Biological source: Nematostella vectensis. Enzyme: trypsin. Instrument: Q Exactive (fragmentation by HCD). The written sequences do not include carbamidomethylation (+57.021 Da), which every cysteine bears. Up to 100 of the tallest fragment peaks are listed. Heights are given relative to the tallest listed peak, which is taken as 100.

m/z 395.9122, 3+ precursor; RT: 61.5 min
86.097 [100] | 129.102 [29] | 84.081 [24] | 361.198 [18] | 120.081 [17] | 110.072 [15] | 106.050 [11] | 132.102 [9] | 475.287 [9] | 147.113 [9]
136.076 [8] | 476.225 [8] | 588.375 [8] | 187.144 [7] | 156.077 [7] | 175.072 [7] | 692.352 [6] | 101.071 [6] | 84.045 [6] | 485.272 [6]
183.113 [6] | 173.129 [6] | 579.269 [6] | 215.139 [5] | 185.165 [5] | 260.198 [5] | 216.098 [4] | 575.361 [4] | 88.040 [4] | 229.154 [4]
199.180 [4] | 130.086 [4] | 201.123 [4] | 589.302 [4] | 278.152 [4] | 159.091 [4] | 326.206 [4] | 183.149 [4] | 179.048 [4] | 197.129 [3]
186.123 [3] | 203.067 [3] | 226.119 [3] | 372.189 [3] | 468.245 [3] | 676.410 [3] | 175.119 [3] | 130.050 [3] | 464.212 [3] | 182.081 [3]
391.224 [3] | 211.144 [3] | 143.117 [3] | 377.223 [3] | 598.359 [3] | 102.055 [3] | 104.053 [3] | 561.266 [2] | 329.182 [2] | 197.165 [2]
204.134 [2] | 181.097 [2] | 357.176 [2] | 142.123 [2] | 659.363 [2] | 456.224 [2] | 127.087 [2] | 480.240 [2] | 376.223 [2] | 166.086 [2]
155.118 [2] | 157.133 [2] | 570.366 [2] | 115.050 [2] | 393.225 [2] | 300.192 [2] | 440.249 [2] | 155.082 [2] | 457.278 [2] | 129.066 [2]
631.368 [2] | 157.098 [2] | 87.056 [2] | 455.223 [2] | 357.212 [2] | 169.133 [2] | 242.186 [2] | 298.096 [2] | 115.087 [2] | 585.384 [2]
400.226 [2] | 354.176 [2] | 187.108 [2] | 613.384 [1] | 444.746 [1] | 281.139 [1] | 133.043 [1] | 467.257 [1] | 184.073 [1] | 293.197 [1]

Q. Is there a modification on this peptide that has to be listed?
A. None to report.

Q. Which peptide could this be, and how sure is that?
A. KNEILLSQLK
Confidence: high

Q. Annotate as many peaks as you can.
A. 147.11 y1+, 260.20 y2+, 475.29 y4+, 588.38 y5+, 372.19 b3+, 485.27 b4+, 598.36 b5+, 129.10 y1-H2O+, 130.09 y1-NH3+, 242.19 y2-H2O+, 457.28 y4-H2O+, 570.37 y5-H2O+, 226.12 b2-NH3+, 354.18 b3-H2O+, 468.25 b4-NH3+, 391.22 b7-NH3++, 329.18 internal-LSQ, 357.18 internal-NEI, 84.05 immonium E-H2O, 84.08 immonium K-NH3, 86.10 immonium L/I, 87.06 immonium N, 101.07 immonium Q, 102.06 immonium E

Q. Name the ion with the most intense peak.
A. Ion immonium L/I is the peak at m/z 86.097: the immonium ion of leucine or isoleucine.

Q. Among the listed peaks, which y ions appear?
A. y1, y2, y4 and y5.